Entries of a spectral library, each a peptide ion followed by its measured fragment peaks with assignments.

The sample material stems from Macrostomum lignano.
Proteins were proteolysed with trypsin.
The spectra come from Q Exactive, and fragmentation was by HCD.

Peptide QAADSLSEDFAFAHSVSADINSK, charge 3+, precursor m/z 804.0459
101.07 16 a1+
104.11 8
110.07 42 imm H
120.08 61 imm F
129.10 57 y1-H2O+
130.09 7 y1-NH3+
136.08 19
147.11 25 y1+
154.10 7
155.08 37
157.10 26
159.09 21
166.09 7 y3-NH3++
172.11 26 a2+
173.13 7 internal SL-CO
175.12 20
178.05 23
182.09 17 b2-H2O+
183.08 7 b2-NH3+
184.07 8
185.13 7
187.07 7 internal AD
199.18 16
200.10 19 b2+
201.12 16 internal SL
209.58 100
210.03 21
227.10 6
227.18 19
228.13 19 internal IN
234.15 30 y2+
242.15 13
244.09 7
254.11 19 b3-NH3+
256.09 17 internal ADS-H2O
256.17 13
274.10 19 internal ADS
297.16 13
315.17 14 y6-H2O++
323.14 6
332.11 6 internal SED
341.18 6
343.16 13 internal DIN
348.19 28 y3+
369.14 8 b4-NH3+
438.16 20
456.17 20 b5-NH3+
461.27 28 y4+
551.25 6
647.33 6 y6+
673.84 7 y13++
720.34 14
734.37 18 y7+
767.30 13
833.43 18 y8+
912.92 19 y17++
920.47 34 y9+
948.45 17
1057.53 20 y10+
1061.54 7
1118.55 18
1128.56 15 y11+
1275.63 6 y12+
1276.58 14
Confidence in the match: near certain, 99%

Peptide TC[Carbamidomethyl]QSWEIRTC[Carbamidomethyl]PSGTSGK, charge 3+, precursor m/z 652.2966
101.07 29 imm Q
102.06 4 imm E
115.02 2
116.02 4
119.08 100
120.08 24
129.10 31 y1-H2O+
130.09 13 y1-NH3+
133.04 12 imm C(cam)
136.08 10
144.05 4
145.10 12
147.11 20 y1+
153.07 4
159.01 2
159.09 13 imm W
160.04 13
165.10 7
170.09 3
171.08 6
176.02 22
178.05 46
178.06 8
181.06 3
186.12 7 y2-H2O+
188.10 2
194.03 7
198.09 5
199.07 3
201.03 2
204.13 24 y2+
209.11 24
210.02 15
212.04 5
216.10 6
227.05 21
234.09 19 a2+
245.06 4
246.12 4
260.04 78
262.09 47 b2+
274.12 4
276.13 4
289.10 8
291.17 22 y3+
351.05 30
390.14 4 b3+
392.21 4 y4+
449.23 6 y5+
525.75 4 y10++
582.30 15 y11++
612.94 4
633.32 14 y7+
646.82 13 y12++
739.86 15 y13++
774.36 4 y14-H2O++
783.37 34 y14++
829.88 4
838.40 10 y15-H2O++
838.89 25 y15-NH3++
847.40 18 y15++
894.39 3 y9+
927.92 4
Confidence in the match: near certain, 99%